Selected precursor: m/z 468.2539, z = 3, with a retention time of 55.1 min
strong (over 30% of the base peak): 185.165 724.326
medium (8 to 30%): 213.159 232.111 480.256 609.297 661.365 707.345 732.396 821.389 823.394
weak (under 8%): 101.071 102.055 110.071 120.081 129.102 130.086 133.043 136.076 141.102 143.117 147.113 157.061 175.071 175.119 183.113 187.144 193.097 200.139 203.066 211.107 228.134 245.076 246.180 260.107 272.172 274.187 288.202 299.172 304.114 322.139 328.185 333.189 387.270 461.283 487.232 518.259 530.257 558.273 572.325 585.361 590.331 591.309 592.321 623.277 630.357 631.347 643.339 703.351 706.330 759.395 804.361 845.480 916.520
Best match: C(cam)VVQALAAETGRK
Estimated probability: 99%
Next best: none
PTMs: carbamidomethylation on C1; Theoretical neutral mass: 1401.7398 Da; Intensity explained: 20%; Neutral mass: 1401.740 Da
Marked peaks: y1 +K at 147.11; y4 +TGR at 461.28; y5 +E at 590.33; y6 +A at 661.37; y7 +A at 732.40; y8 +L at 845.48; y9 +A at 916.52; y11++ +VQ at 572.33; b2 +C(cam)V at 260.11; b4 +VQ at 487.23; b5 +A at 558.27; y1-H2O at 129.10; y1-NH3 at 130.09; a1 at 133.04; a2 at 232.11; immonium Q at 101.07; immonium E at 102.06

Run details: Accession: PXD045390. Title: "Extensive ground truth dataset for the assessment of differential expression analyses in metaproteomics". Digestion enzyme: trypsin. Precursors were fragmented using HCD; instrument: Orbitrap Exploris 480.